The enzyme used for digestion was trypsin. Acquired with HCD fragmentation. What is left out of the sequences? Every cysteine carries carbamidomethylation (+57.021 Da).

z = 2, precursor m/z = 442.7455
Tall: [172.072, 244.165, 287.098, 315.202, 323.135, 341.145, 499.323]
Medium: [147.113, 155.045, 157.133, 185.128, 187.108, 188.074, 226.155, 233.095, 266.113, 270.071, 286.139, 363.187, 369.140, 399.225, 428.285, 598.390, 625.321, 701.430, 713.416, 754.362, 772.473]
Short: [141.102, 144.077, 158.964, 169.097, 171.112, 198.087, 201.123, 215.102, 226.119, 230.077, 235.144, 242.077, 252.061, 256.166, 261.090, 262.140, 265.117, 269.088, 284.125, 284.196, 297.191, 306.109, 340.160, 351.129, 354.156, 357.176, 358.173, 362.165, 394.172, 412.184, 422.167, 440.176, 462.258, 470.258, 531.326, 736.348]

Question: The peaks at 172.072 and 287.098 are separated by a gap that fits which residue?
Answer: Spacing 115.026 -> aspartate (D), residue mass 115.027.

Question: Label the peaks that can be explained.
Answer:
- y1 +K, 147.113
- y2 +P, 244.165
- y3 +A, 315.202
- y4 +L, 428.285
- y5 +A, 499.323
- y6 +V, 598.390
- y7 +D, 713.416
- b2 +GN, 172.072
- b3 +D, 287.098
- y2-H2O, 226.155
- y3-H2O, 297.191
- b2-NH3, 155.045
- b3-H2O, 269.088
- b3-NH3, 270.071
- b4-NH3, 369.140
- b5-NH3, 440.176
- a2, 144.077
- int. AP-CO, 141.102
- int. AL-CO, 157.133
- int. AP, 169.097
- int. VA, 171.112
- int. AL, 185.128
- int. DV-CO, 187.108
- int. DV, 215.102
- int. ND, 230.077
- int. ALA, 256.166
- int. VAL, 284.196
- int. DVA, 286.139
- int. DVAL, 399.225

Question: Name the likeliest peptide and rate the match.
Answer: GNDVALAPK (almost certain, 99%)

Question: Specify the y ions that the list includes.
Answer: y1, y2, y3, y4, y5, y6 and y7.

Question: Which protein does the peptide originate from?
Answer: Arginine N-succinyltransferase (B9G79_17640, A0A1Z3NCS0, Bdellovibrio bacteriovorus), residues 310 to 318.

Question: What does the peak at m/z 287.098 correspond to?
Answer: The ion b3 gives the peak at m/z 287.098; it corresponds to the first 3 residues (GND), charge 1+.

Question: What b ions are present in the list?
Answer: b2 and b3.